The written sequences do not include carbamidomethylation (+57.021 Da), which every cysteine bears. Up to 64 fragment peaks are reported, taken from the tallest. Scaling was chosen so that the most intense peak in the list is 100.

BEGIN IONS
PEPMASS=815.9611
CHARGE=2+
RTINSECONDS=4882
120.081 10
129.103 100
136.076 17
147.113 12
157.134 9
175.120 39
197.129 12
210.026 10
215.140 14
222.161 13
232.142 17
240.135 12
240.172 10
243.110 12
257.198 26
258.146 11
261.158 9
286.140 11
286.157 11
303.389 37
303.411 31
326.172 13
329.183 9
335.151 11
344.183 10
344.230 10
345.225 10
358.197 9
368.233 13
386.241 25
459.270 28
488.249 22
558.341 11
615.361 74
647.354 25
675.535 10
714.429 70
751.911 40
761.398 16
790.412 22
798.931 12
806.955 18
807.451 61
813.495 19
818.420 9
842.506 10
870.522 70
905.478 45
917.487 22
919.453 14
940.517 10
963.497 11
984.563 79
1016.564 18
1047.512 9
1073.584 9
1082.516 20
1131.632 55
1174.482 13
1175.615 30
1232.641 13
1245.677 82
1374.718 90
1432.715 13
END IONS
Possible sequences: {"KKENFNGVVGVNLGR": 0.99}
Monoisotopic mass: 1629.8951 Da
Precursor error: +7.7 ppm
Intensity explained: 61%
Bonds covered: 14 of 14
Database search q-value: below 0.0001
From protein: Dihydroorotate dehydrogenase (quinone), mitochondrial (Dhod, P32748)
Taxon: Drosophila melanogaster
Order not fixed by the main ion series: none
Peak identities: y1 175.120, y2 232.142, y3 345.225, y4 459.270, y5 558.341, y6 615.361, y7 714.429, y8 813.495, y9 870.522, y10 984.563, y11 1131.632, y12 1245.677, y13 1374.718, y14^2+ 751.911, b2 257.198, b3 386.241, b5 647.354, b6 761.398, b7 818.420, b8 917.487, b9 1016.564, b10 1073.584, b2-17 240.172, b3-18 368.233, parent-18^2+ 806.955, parent-17^2+ 807.451, internal KE-18 240.135, internal KE 258.146, F immonium 120.081

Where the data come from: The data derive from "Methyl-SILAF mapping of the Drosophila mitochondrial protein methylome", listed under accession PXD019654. This one is from Drosophila melanogaster. The enzyme used for digestion was trypsin. Fragmented using HCD.